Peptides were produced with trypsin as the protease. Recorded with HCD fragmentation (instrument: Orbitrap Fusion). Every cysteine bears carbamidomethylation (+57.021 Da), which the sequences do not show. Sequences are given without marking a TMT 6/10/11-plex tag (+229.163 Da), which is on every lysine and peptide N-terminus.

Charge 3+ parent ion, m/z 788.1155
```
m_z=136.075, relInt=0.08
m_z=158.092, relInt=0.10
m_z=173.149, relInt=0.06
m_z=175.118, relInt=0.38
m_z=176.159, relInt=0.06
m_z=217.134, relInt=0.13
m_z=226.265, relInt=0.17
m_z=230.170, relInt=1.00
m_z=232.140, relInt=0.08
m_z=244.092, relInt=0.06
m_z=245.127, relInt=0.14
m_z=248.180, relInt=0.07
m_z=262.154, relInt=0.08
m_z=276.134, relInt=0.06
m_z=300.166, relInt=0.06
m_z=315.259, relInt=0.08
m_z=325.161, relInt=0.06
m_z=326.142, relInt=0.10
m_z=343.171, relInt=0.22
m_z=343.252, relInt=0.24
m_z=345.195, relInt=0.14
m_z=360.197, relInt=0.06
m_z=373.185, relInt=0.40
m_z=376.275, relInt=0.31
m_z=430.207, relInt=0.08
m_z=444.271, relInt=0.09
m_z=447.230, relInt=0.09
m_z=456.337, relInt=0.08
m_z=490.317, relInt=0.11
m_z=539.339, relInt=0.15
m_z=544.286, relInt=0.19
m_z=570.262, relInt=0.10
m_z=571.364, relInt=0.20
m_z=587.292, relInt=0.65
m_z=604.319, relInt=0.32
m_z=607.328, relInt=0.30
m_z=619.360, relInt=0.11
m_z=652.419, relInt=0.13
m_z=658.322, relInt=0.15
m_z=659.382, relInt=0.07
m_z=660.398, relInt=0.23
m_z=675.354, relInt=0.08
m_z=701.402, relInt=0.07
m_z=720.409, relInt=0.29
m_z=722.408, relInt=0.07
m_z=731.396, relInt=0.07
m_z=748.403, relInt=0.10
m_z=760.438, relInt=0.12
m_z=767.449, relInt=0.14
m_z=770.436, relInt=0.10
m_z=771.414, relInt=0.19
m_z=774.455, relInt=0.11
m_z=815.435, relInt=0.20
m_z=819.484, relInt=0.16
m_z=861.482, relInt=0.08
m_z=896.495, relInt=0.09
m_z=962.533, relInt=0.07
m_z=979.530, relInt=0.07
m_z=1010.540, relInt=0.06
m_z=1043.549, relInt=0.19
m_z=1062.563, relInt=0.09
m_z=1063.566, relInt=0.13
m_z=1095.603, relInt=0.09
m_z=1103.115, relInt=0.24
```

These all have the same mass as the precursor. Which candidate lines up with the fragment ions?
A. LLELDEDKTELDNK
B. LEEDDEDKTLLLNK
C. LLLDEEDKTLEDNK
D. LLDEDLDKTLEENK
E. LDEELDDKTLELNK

D
Looking at matched b and y ions, we get 5 for A, 4 for B, 5 for C, 15 for D and 6 for E.

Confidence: confident
Identified fragments:
m/z 230.170: cleaved tag
m/z 315.259: a(1)
m/z 343.252: b(1)
m/z 376.275: y(1)
m/z 456.337: b(2)
m/z 490.317: y(2)
m/z 571.364: b(3)
m/z 619.360: y(3)
m/z 660.398: y(7)++
m/z 701.402: internal-DLDK
m/z 748.403: y(4)
m/z 774.455: y(9)++
m/z 815.435: b(5)
m/z 861.482: y(5)
m/z 896.495: y(11)++
m/z 962.533: y(6)
m/z 1010.540: y(13)++
m/z 1043.549: b(7)